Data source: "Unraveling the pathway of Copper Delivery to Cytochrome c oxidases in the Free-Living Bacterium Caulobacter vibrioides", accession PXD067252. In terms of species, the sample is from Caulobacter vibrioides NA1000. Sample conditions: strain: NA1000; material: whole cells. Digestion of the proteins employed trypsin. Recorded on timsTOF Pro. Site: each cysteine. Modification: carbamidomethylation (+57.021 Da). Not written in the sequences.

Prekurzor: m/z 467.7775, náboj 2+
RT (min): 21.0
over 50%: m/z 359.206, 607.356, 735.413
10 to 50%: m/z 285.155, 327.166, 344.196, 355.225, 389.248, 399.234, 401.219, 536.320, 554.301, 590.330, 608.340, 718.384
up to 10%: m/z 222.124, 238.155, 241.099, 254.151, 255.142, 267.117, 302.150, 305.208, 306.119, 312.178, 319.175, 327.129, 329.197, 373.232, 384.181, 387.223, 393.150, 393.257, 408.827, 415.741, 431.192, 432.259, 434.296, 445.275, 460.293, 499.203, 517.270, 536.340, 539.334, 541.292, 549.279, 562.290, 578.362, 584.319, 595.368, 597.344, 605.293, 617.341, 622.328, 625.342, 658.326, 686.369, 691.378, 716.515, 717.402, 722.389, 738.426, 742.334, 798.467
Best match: AKQAFTLR (99%)
Mods: none | Monoisotopic mass: 933.5396 Da | Matched intensity: 51% | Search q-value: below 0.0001 | Protein: 2-oxoglutarate dehydrogenase E1 component (sucA, A0A0H3C4B5) | Location: 372-379 | Protein's organism: Caulobacter vibrioides | Precursor neutral mass: 933.540 Da
What each peak is: 389.248 (y3), 536.320 (y4), 607.356 (y5), 735.413 (y6), 432.259 (y7++), 399.234 (b4), 590.330 (y5-NH3), 717.402 (y6-H2O), 718.384 (y6-NH3), 359.206 (y6-H2O++)